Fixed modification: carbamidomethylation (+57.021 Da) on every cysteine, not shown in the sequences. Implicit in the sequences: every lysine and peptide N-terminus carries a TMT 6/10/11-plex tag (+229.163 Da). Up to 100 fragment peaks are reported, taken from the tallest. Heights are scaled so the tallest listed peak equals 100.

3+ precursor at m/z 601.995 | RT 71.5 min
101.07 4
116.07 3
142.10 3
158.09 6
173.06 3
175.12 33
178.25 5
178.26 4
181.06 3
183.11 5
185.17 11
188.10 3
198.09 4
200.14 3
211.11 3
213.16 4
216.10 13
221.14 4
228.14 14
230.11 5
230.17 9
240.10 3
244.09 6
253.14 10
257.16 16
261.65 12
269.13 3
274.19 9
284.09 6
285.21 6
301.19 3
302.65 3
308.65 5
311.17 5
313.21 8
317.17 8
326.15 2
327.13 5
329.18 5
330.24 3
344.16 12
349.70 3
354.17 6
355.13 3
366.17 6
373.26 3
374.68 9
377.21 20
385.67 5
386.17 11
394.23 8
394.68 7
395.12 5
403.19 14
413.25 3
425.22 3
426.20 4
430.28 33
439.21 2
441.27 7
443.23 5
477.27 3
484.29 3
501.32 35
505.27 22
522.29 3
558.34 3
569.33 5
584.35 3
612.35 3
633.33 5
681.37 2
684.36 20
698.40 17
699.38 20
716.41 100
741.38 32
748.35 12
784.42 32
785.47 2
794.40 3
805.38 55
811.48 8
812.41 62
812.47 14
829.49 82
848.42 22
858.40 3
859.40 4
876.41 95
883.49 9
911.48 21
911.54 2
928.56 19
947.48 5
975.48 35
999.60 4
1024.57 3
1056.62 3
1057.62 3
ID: M[Oxidation]QQDGAVINTAGVVR 0.99
Mods: oxidation on M1; Elemental formula: C72[13C]4H131N22[15N]O25S; Intensity explained: 79%; Bond coverage: 13 of 14; Protein match: Methyl-accepting chemotaxis sensory transducer (Dhaf_0283, B8G0T2); Residues the ladder does not order: N9-T10
Peak annotations:
mz,ion
175.12,y1
274.19,y2
373.26,y3
430.28,y4
501.32,y5
716.41,y7
829.49,y8
928.56,y9
999.60,y10
1056.62,y11
377.21,b1
505.27,b2
633.33,b3
748.35,b4
805.38,b5
876.41,b6
975.48,b7
158.09,y1-NH3
257.16,y2-NH3
413.25,y4-NH3
484.29,y5-NH3
584.35,y6-H2O
698.40,y7-H2O
699.38,y7-NH3
349.70,y7-H2O²⁺
811.48,y8-H2O
812.47,y8-NH3
911.54,y9-NH3
441.27,b2-CH4SO
569.33,b3-CH4SO
684.36,b4-CH4SO
741.38,b5-CH4SO
812.41,b6-CH4SO
858.40,b6-H2O
911.48,b7-CH4SO
1024.57,b8-CH4SO
477.27,a2
848.42,a6
947.48,a7
173.06,int DG
185.17,int VI-CO
188.10,int NT-CO
198.09,int NT-H2O
200.14,int IN-CO
213.16,int VI
216.10,int NT
228.14,int IN
230.11,int TAG
244.09,int QD
311.17,int INT-H2O
329.18,int INT
344.16,int NTAG
101.07,Imm-Q
230.17,tag ion
1057.62,y11 iso1

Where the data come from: Biological source: Desulfitobacterium hafniense DCB-2. The digestion used trypsin. The instrument was Orbitrap Fusion Lumos, and the fragmentation method was HCD.